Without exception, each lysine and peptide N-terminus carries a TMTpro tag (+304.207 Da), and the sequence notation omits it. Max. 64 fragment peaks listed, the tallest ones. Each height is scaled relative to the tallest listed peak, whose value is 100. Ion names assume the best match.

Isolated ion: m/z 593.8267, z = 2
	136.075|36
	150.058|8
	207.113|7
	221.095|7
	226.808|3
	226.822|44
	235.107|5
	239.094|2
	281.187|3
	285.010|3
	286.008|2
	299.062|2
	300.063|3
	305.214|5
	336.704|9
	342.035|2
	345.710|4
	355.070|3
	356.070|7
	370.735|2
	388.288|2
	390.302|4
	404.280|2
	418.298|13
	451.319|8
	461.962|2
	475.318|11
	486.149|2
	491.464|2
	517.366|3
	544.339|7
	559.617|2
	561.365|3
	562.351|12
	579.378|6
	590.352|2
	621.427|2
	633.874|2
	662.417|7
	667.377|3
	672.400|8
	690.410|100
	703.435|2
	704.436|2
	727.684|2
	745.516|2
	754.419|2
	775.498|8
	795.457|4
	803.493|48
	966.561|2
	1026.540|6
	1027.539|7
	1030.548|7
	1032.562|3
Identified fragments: 690.41 [b4], 803.49 [b5], 136.08 [Imm-Y], 418.30 [b1], 562.35 [b3], 475.32 [b2], 672.40 [b4-18], 775.50 [a5], 150.06 [y1], 544.34 [b3-18], 207.11 [YA-28 internal], 662.42 [a4], 221.10 [y2], 235.11 [YA internal], 305.21 [tag ion], 390.30 [a1], 966.56 [b6]
Top hit: LGSQIYAM (0.99)
Modifications: only the fixed ones
Molecular formula: C47[13C]7H88N10[15N]2O15S
Precursor error: +0.0 ppm
Explained intensity: 64%
Bonds covered: 7 of 7
Measured neutral mass: 1185.639 Da
Cleavage: one end was not made by the enzyme

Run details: The proteins were cleaved with trypsin. The spectra were recorded on Orbitrap Fusion Lumos.